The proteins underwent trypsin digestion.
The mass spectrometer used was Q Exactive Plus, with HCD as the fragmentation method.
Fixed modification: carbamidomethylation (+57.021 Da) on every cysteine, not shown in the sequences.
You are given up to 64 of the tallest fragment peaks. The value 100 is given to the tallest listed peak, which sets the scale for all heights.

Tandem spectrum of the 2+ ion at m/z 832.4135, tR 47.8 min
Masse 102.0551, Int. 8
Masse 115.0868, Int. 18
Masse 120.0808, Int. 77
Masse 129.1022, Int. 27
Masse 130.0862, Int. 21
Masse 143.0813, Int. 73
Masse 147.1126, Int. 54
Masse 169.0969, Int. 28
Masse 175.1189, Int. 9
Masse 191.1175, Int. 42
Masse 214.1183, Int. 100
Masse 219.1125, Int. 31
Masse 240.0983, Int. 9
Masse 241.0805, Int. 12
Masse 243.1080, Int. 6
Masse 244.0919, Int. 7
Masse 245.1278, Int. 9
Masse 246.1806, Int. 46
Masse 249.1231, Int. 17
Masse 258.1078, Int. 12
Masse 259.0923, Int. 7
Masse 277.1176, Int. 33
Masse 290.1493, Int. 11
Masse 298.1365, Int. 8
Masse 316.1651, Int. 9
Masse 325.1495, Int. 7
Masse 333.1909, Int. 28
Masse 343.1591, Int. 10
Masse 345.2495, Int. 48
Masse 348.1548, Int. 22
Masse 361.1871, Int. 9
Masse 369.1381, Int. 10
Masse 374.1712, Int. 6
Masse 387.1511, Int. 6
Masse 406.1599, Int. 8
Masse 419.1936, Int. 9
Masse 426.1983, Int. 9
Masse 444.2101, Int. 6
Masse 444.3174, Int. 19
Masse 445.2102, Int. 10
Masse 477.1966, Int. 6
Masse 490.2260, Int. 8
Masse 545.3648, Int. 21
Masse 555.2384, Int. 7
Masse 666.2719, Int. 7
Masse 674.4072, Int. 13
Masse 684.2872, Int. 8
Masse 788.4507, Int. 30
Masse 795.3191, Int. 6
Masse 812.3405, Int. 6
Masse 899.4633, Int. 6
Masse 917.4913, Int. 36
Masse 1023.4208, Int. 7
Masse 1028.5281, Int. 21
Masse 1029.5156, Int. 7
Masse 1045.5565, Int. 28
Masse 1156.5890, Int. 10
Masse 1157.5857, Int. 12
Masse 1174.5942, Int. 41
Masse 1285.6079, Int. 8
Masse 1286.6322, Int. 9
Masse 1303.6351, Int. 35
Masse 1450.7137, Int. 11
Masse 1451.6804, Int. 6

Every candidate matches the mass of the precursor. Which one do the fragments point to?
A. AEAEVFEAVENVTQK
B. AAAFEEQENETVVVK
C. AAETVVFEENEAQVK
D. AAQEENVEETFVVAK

Option B. b and y ions matched in the spectrum: 1 for A, 16 for B, 3 for C and 2 for D.

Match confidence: 99%
Marked peaks:
214.1183	b3+
120.0808	F immonium
143.0813	b2+
147.1126	y1+
345.2495	y3+
246.1806	y2+
191.1175	internal AF-CO
1174.5942	y10+
917.4913	y8+
1303.6351	y11+
277.1176	internal FE
219.1125	internal AF
788.4507	y7+
333.1909	a4+
1045.5565	y9+
129.1022	y1-H2O+
348.1548	internal AFE
545.3648	y5+
130.0862	y1-NH3+
1028.5281	y9-NH3+
444.3174	y4+
115.0868	a2+
249.1231	internal FE-CO
674.4072	y6+
258.1078	internal EQ
1157.5857	y10-H2O+ 13C
241.0805	internal EE-H2O
1450.7137	y12+
290.1493	internal AAF
369.1381	internal EEQ-H2O
1156.5890	y10-H2O+
361.1871	b4+
419.1936	internal AAFE
240.0983	internal EQ-H2O
406.1599	internal FEE
102.0551	E immonium
490.2260	b5+
244.0919	internal EN
259.0923	internal EE
444.2101	internal NETV
387.1511	internal EEQ
477.1966	internal AFEE